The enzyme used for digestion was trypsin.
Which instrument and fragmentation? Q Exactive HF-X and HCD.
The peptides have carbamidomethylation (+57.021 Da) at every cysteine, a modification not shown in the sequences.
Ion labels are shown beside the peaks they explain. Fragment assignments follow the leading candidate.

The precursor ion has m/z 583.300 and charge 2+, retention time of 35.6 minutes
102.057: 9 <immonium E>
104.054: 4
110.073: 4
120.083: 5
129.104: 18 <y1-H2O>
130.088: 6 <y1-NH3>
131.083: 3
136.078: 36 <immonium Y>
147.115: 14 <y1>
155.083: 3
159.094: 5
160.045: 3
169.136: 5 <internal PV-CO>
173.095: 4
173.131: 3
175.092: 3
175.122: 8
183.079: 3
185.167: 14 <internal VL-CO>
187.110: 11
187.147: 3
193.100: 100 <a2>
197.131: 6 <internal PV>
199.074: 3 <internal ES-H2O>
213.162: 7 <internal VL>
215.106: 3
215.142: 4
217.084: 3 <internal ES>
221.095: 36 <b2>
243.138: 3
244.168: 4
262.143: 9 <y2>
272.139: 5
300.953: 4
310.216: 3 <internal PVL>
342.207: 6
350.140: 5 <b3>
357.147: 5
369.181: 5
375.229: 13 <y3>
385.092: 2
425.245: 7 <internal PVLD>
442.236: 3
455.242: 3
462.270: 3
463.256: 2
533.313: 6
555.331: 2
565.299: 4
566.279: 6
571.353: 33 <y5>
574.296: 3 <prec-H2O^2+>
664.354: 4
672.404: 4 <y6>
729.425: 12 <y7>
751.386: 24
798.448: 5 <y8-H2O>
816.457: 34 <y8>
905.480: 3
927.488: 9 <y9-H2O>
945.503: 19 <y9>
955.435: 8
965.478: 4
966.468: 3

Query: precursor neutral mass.
1164.585 Da, from (m/z − 1.00728) × 2.

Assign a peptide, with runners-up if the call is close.
#1 GYESGTPVLDK | confident

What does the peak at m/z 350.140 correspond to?
The signal at m/z 350.140 corresponds to b3, namely the first 3 residues (GYE), charge 1+.

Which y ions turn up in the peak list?
y1, y2, y3, y5, y6, y7, y8 and y9.

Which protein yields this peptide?
CdaR family protein (RAK27_02350, A0AAW9K137, Carnobacterium maltaromaticum), residues 158 to 168.

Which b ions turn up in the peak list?
b2 and b3.